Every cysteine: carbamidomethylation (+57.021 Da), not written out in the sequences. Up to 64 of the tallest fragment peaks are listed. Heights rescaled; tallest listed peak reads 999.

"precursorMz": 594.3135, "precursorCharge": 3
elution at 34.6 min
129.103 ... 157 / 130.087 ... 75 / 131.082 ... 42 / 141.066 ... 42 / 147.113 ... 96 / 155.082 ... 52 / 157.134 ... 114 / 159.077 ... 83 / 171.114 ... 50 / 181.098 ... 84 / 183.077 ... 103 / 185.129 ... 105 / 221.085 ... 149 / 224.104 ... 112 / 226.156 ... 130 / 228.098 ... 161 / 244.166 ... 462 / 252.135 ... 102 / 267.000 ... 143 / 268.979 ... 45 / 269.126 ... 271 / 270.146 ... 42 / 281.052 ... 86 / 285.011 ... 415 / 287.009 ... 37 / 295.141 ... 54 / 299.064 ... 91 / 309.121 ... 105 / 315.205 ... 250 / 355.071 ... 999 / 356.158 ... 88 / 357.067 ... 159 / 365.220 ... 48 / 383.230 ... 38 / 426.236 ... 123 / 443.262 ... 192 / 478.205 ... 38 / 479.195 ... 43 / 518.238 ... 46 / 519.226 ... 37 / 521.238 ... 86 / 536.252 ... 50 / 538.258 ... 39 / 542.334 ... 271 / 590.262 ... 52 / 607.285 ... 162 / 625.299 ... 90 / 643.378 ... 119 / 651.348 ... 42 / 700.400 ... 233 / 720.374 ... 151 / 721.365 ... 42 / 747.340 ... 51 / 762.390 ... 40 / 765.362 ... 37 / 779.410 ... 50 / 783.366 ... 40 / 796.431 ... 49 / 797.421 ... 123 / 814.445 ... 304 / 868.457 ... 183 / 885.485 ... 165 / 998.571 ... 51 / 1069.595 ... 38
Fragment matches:
mz,ion
244.17,y2
814.45,y8
269.13,int PGN
542.33,y5
315.21,y3
700.40,y7
443.26,y4
868.46,y9-NH3
885.49,y9
228.10,b3-H2O
129.10,y1-H2O
226.16,y2-H2O
797.42,y8-NH3
426.24,y4-NH3
643.38,y6
252.14,int PTA-H2O
147.11,y1
356.16,int SPGN
159.08,b2
130.09,y1-NH3
998.57,y10
796.43,y8-H2O
131.08,a2
270.15,int PTA
141.07,b2-H2O
783.37,b9
383.23,int PTAL
1069.60,y11
765.36,b9-H2O
Peptide: ASSPGNPTALANGTVQAPK - secure, 99%
Chemical formula: C75H125N23O27
Error: +4.0 ppm
Matched intensity: 50%
From protein: Lysophospholipid acyltransferase LPCAT4 (LPCAT4, Q643R3)
Neutral mass: 1779.919 Da
Order taken from the database: A1-S2, S3-T8

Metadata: Origin (species): Homo sapiens. Peptides were fragmented with HCD.